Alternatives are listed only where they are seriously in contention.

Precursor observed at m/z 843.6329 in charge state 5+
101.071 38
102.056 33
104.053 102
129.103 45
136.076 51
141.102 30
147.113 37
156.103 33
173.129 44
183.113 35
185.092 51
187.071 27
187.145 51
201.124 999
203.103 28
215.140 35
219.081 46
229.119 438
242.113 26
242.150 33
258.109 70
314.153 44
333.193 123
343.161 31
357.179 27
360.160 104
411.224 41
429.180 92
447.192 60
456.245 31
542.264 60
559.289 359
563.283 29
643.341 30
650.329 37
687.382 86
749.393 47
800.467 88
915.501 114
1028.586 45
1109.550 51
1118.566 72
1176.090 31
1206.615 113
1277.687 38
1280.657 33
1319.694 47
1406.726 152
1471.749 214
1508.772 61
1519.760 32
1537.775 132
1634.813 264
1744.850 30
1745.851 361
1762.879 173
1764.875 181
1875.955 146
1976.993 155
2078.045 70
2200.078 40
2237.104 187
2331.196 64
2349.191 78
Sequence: DIMSLTENLVAHIAQEVLGTTTIQYGEEQIDLKPEWK picked at isotope +1 [0.98]
Explained intensity: 79%; Backbone bonds with an ion: 20 of 36; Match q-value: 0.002; Protein's organism: Bacillus subtilis; Neutral mass: 4213.128 Da (M+1 peak); Order taken from the database: D1-I2, L5-A14, Q15-V17, G19-T20, G26-E27, E28-Q29, P34-E35
Fragment annotation: immonium Q 101.07; immonium E 102.06; immonium M 104.05; y1-H2O 129.10; immonium Y 136.08; y1 147.11; internal TT-H2O 185.09; internal GE 187.07; internal LT-CO 187.15; a2 201.12; internal TT 203.10; internal LT 215.14; internal MS 219.08; b2 229.12; internal IQ 242.15; internal QE 258.11; y2 333.19; internal ENL 357.18; b3 360.16; b4-H2O 429.18; b4 447.19; internal ENLV 456.25; b5-H2O 542.26; y4 559.29; y10^2 643.34; y5 687.38; y6 800.47; y7 915.50; y8 1028.59; y19-H2O^2 1109.55; y19^2 1118.57; y22-NH3^2 1280.66; y12 1471.75; b14 1508.77; y13 1634.81; y14-H2O 1744.85; y14-NH3 1745.85; y14 1762.88; y15 1875.96; y16 1976.99; y17 2078.05; y20-H2O 2331.20; y20 2349.19

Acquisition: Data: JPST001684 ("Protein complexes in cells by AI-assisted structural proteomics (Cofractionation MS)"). Species sampled: Bacillus subtilis subsp. subtilis str. 168. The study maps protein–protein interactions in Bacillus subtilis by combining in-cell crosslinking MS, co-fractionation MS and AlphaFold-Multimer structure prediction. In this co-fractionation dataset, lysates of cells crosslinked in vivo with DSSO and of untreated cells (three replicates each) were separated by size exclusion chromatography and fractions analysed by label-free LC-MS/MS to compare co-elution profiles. Proteolysis: trypsin. Mass spectrometer: Q Exactive.